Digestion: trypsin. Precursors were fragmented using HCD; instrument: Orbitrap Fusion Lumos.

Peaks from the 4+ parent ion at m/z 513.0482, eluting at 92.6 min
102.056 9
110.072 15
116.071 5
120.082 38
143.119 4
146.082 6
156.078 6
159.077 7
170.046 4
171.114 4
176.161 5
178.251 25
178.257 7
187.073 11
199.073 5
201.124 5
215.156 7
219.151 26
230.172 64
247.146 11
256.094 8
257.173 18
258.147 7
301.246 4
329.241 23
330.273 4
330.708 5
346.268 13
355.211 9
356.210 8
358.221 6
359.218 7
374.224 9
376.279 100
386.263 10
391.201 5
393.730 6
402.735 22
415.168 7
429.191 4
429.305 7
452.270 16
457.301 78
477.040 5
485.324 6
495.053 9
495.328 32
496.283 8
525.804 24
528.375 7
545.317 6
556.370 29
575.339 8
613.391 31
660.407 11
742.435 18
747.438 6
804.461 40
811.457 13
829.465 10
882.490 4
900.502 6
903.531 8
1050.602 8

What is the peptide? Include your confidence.
(tmt)-VQVGESAVFVGSFHK(tmt) (0.99)

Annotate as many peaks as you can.
imm. E 102.056
imm. H 110.072
imm. F 120.082
internal-AV-28 143.119
internal-SA 159.077
internal-AV 171.114
internal-GE 187.073
internal-VF-28 219.151
whole tag 230.172
internal-VF 247.146
y(2)^2 257.173
internal-SAV 258.147
a(1) 301.246
b(1) 329.241
y(3)^2 330.708
y(4)^2 374.224
y(1) 376.279
internal-FVGS 391.201
y(5)-18^2 393.730
y(5)^2 402.735
internal-GSFH 429.191
a(2) 429.305
y(6)^2 452.270
b(2) 457.301
y(2)-18 495.328
y(7)^2 525.804
a(3) 528.375
b(3) 556.370
y(8)^2 575.339
b(4) 613.391
y(3) 660.407
b(5) 742.435
y(4) 747.438
y(5) 804.461
b(6)-18 811.457
b(6) 829.465
b(7)-18 882.490
b(7) 900.502
y(6) 903.531
y(7) 1050.602

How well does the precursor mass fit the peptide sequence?
The computed m/z is 513.0438; the error is therefore +8.6 ppm.